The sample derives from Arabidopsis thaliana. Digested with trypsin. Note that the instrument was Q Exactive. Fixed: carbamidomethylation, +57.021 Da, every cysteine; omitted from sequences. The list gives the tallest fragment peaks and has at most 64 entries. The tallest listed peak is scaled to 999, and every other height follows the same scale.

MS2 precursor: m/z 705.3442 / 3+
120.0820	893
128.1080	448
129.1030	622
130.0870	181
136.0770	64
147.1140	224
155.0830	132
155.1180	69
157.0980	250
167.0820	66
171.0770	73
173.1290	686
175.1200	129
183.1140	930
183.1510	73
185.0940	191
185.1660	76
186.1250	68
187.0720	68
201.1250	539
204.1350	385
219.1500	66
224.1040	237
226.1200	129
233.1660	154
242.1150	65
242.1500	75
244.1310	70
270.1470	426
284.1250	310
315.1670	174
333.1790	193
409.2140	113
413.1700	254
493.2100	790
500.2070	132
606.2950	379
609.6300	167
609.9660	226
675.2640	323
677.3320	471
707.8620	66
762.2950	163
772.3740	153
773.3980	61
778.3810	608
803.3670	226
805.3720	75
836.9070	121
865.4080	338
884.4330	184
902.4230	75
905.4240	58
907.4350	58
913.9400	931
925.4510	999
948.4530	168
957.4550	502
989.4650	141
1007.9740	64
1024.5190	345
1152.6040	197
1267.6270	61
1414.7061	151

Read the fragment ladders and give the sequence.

The precursor is at m/z 705.3442, its charge is 3+, and its neutral mass is 2113.011 Da.

Beginning at water plus a proton (19.018), read the y ions from the C-terminus:
y1 147.1140: +128.0962 = K
y2 204.1350: +57.0210 = G
y3 333.1790: +129.0440 = E
y4 493.2100: +160.0310 = C(+57.02)
y5 606.2950: +113.0850 = L/I
y6 677.3320: +71.0370 = A
y7 778.3810: +101.0490 = T
y8 925.4510: +147.0700 = F
y9 1024.5190: +99.0680 = V
y10 1152.6040: +128.0850 = K
y11 1267.6270: +115.0230 = D
y12 1414.7061: +147.0791 = F
From the last y ion to the whole peptide (MH+): 699.31 = a gap (residues unknown)

From these steps alone: [699.31 Da]FDKVFTALCEGK. Leu and Ile weigh the same, so both are written L.

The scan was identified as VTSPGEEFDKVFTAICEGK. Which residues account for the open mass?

699.31 Da is VTSPGEE, whose residues add up to 699.308.
Peptide mass: 2113.004 Da (calculated).

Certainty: 99%
Peak annotations: 120.0820: imm. F; 129.1030: y1-H2O; 130.0870: y1-NH3; 147.1140: y1; 155.0830: internal PG; 157.0980: internal SP-CO; 167.0820: internal SP-H2O; 173.1290: a2; 183.1140: b2-H2O; 185.0940: internal SP; 186.1250: y2-H2O; 187.0720: internal GE; 201.1250: b2; 204.1350: y2; 224.1040: internal SPG-H2O; 242.1150: internal SPG; 244.1310: internal DK; 270.1470: b3-H2O; 284.1250: internal PGE; 315.1670: y3-H2O; 333.1790: y3; 413.1700: internal PGEE; 493.2100: y4; 606.2950: y5; 609.6300: y16+++; 609.9660: y16+++ iso1; 675.2640: internal PGEEFD; 677.3320: y6; 707.8620: y12++; 772.3740: y13++; 778.3810: y7; 836.9070: y14++; 865.4080: y15++; 905.4240: y16-NH3++; 907.4350: y8-H2O; 913.9400: y16++; 925.4510: y8; 948.4530: y17-H2O++; 957.4550: y17++; 1007.9740: y18++; 1024.5190: y9; 1152.6040: y10; 1267.6270: y11; 1414.7061: y12